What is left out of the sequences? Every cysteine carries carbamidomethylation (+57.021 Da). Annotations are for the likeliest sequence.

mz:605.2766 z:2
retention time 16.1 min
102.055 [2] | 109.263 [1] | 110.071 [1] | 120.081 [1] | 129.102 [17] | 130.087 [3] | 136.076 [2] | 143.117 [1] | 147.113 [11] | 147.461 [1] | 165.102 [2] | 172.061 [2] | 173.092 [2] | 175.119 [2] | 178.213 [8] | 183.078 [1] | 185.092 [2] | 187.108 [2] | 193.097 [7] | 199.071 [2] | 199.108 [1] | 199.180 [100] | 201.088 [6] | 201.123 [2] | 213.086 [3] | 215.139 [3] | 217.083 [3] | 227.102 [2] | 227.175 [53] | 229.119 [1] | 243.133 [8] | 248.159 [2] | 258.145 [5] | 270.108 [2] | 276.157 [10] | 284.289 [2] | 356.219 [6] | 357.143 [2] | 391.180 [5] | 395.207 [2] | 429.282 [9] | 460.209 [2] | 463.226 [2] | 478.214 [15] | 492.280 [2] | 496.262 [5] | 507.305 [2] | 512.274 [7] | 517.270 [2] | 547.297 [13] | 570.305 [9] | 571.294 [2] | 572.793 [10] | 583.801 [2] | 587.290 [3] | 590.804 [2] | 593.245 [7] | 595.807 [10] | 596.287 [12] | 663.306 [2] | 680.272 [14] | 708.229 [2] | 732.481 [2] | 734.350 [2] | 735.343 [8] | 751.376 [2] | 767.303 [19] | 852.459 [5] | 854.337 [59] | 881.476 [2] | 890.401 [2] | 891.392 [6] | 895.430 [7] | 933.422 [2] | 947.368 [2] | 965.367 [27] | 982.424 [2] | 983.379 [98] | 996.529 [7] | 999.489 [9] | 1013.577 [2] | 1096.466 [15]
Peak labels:
147.113 → y1
276.157 → y2
391.180 → y3
478.214 → y4
593.245 → y5
680.272 → y6
767.303 → y7
854.337 → y8
983.379 → y9
1096.466 → y10
227.175 → b2
356.219 → b3
129.102 → y1-H2O
130.087 → y1-NH3
258.145 → y2-H2O
460.209 → y4-H2O
965.367 → y9-H2O
512.274 → b5-H2O
199.180 → a2
199.071 → internal-ES-H2O
215.139 → internal-LE-CO
217.083 → internal-ES
243.133 → internal-LE
102.055 → E immonium
Suggested sequence: LLESSSDSDEK (almost certain, 99%)
Mods: none
Chemical formula: C48H80N12O24
Monoisotopic mass: 1208.5408 Da
Mass error: -1.8 ppm
Cleavages seen: 10 of 10
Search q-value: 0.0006
Specificity: one end was not made by the enzyme
Residues whose order the peaks leave open: none

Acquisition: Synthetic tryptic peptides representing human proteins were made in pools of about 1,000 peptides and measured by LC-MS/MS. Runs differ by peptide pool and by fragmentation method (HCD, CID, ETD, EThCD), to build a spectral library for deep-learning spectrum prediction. Sample conditions: run type: standard; material: synthetic tryptic peptide pool. Acquired on Orbitrap Fusion ETD with HCD. Sample: chemically synthesised peptides.